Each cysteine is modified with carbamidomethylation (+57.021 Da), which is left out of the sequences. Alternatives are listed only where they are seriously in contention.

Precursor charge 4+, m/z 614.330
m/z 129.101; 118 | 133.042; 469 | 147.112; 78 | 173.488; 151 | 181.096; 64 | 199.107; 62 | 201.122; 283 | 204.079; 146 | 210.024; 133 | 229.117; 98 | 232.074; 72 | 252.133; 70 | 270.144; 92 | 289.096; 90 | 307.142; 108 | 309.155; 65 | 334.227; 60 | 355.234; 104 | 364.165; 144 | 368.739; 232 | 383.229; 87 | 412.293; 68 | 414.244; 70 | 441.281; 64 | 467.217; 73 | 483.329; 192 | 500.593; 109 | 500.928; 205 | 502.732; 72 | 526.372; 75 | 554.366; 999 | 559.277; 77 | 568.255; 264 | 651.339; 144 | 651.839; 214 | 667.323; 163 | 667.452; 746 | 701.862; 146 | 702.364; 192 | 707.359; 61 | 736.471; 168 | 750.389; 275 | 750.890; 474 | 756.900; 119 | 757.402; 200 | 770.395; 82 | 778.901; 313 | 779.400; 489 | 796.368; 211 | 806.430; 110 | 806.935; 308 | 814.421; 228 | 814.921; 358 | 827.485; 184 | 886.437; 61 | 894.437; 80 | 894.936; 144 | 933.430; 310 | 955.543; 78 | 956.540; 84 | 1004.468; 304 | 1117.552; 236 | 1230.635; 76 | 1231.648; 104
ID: KGLIAAICAGPTALLAHEVGFGCK
Estimated confidence: 0.99
Chemical formula: C109H180N30O30S2 | Calculated monoisotopic mass: 2453.2923 Da | Explained intensity: 84% | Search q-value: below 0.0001 | Protein: Parkinson disease protein 7 homolog (Park7, Q99LX0) | Protein positions: 99-122 | Taxon: Mus musculus | Order not shown by the fragments: K1-I4, G20-F21
Identified fragments:
554.366: b6
667.452: b7
779.400: y15++ M+1
750.890: y14++ M+1
133.042: immonium C(cam)
814.921: y16++ M+1
778.901: y15++
933.430: y8
1004.468: y9
201.122: int EV-CO
750.389: y14++
568.255: y5
1117.552: y10
814.421: y16++
651.839: y12++ M+1
796.368: y7
483.329: b5
702.364: y13++ M+1
827.485: b8
667.323: y6
701.862: y13++
204.079: int CA-CO
894.936: y17++ M+1
651.339: y12++
364.165: y3
129.101: y1-H2O
500.593: y14+++
307.142: y2
355.234: int GLIA
1231.648: y11 M+1
229.117: int EV
270.144: int PTA
289.096: int CAG
383.229: int PTAL
956.540: b10 M+1
770.395: y15-NH3++
894.437: y17++
147.112: y1
955.543: b10
559.277: y10++
1230.635: y11
526.372: a6
467.217: y8++
232.074: int CA
502.732: y9++
252.133: int PTA-H2O
414.244: b8++
412.293: b4
181.096: int PT-H2O
199.107: int PT
334.227: b7++

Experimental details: Sample organism: Mus musculus. Digestion was done with trypsin. MS/MS on Orbitrap Fusion Lumos, fragmentation by HCD.